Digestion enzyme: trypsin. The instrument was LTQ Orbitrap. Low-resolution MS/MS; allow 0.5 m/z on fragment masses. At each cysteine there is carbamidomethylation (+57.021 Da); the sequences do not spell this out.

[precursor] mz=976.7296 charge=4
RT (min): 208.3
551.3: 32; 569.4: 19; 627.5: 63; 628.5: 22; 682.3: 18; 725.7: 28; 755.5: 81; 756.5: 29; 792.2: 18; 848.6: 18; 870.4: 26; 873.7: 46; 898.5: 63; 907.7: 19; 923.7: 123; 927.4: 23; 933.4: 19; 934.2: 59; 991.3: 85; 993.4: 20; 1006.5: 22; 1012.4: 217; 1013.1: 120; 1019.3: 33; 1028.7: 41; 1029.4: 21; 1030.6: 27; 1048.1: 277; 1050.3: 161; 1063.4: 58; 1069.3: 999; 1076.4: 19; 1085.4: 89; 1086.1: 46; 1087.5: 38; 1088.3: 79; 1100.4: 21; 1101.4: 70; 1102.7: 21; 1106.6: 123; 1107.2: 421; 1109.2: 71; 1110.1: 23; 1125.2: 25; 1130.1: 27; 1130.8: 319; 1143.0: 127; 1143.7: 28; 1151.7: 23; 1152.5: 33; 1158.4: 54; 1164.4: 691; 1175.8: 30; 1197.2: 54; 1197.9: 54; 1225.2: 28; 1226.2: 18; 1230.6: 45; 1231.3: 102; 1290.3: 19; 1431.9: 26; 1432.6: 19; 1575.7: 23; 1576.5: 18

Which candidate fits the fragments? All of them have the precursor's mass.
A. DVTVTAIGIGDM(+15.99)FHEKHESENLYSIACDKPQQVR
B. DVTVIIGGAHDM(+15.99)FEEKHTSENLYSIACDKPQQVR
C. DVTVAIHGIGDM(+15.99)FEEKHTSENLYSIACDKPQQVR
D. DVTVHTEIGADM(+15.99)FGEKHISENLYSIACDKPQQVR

Answer: A

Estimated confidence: 0.98
Peak annotations: 551.3 = y9++, 627.5 = y5, 628.5 = y5 isotope, 755.5 = y6, 756.5 = y6 isotope, 927.4 = b10, 1012.4 = y25+++ or b27+++, 1019.3 = y17++, 1030.6 = y8, 1069.3 = y27+++, 1107.2 = b20++, 1143.0 = y19-H2O++ or y19-NH3++, 1151.7 = y19++, 1164.4 = b21++, 1431.9 = y23++